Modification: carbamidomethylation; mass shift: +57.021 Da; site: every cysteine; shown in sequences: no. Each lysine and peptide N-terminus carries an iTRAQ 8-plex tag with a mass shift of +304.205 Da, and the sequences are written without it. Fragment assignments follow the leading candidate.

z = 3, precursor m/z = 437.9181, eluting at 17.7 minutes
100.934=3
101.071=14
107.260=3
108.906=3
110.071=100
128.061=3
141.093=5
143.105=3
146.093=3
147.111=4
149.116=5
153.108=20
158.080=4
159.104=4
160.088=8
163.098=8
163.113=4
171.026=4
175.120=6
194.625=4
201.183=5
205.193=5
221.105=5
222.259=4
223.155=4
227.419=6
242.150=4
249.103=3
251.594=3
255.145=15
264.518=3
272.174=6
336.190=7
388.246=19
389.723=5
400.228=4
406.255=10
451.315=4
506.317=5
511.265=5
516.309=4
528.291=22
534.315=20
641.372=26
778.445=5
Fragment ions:
175.12: y1
272.17: y2
400.23: y3
528.29: y4
641.37: y5
778.45: y6
389.72: y6 2+
406.26: b1
534.32: b2
336.19: b3 2+
255.15: y2-NH3
511.27: y4-NH3
516.31: b2-H2O
506.32: a2
242.15: internal IQ
101.07: immonium Q
110.07: immonium H
Match: TQHIQQPR
Chance of being right: 0.99
Modified residues: only the fixed ones | Elemental formula: C49[13C]7H94N19[15N]O16 | Precursor error: -2.8 ppm | Bonds covered: 7 of 7 | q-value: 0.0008 | Residues the ladder does not order: none

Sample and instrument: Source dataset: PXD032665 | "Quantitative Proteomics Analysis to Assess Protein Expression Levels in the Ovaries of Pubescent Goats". Sample origin: Capra hircus. Recorded for this sample: strain: Anhui white goat; material: ovary; itraq mix: prepubertal and pubertal ovaries. Proteolysis: trypsin. These spectra were measured on Q Exactive HF.